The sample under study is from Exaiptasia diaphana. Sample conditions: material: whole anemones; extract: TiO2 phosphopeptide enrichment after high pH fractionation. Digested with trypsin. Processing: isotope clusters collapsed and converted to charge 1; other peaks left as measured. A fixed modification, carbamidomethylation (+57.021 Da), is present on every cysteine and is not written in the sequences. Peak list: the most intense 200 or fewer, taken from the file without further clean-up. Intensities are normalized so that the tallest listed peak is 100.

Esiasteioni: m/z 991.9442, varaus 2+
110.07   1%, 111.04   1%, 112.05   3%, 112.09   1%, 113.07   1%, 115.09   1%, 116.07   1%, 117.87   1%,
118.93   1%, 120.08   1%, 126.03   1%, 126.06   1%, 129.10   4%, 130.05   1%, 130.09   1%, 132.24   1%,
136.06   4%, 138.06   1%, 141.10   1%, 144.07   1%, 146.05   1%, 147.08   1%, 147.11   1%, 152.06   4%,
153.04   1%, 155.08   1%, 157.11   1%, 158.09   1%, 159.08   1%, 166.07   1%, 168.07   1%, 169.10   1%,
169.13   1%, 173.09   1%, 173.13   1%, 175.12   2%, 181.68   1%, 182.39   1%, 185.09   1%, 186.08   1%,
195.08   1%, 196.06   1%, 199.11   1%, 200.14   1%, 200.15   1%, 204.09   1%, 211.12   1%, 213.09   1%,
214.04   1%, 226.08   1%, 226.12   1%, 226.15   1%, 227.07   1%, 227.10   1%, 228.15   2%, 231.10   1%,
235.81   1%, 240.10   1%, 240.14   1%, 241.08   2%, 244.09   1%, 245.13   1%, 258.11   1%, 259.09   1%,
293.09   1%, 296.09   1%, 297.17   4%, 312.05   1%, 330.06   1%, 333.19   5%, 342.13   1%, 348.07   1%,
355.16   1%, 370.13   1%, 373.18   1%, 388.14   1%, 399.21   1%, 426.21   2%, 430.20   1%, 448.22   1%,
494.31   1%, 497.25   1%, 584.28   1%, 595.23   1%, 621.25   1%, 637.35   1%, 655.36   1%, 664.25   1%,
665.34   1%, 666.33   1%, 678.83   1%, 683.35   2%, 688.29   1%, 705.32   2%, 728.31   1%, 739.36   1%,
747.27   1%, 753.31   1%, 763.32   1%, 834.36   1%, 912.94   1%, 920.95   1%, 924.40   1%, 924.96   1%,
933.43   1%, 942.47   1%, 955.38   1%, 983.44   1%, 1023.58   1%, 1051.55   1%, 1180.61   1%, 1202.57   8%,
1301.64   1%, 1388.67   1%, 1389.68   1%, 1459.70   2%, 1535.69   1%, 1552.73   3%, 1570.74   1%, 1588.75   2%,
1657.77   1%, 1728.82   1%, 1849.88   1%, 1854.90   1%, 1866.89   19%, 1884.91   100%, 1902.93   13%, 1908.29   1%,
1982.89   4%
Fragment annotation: y1 (175.12), y3 (333.19), y4 (448.22), y6 (705.32), y7 (834.36), y8 (933.43), y11 (1202.57), y12 (1301.64), y13 (1388.67), y14 (1459.70), y15 (1588.75), b2 (228.15), b5 (595.23), b14 (1535.69), y1-H2O (157.11), y1-NH3 (158.09), y2-NH3 (245.13), y4-H2O (430.20), y6-NH3 (688.29), y15-H2O (1570.74), y16-H3PO4 (1657.77), y17-H3PO4 (1728.82), b2-NH3 (211.12), b3-H3PO4 (297.17), b4-H3PO4 (426.21), b5-H3PO4 (497.25), b6-H3PO4 (584.28), b6-H2O (664.25), b7-H3PO4 (683.35), b7-H2O (763.32), b11-H3PO4 (1051.55), b12-H3PO4 (1180.61), b15-H3PO4 (1552.73), a2 (200.15), precursor (1982.89), R-NH3 immonium (112.09), y13 13C (1389.68)
Top candidate: RAS(+79.97)EASVPTAVEQEDASR
Match probability: 99%
Next best: none
Modified residues: phosphorylation on S3; Molecular formula: C76H128N25O35P; Theoretical neutral mass: 1981.8742 Da; Matched intensity: 22%; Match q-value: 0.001; Protein match: Uncharacterized protein (A0A913YM84); Protein's organism: Exaiptasia diaphana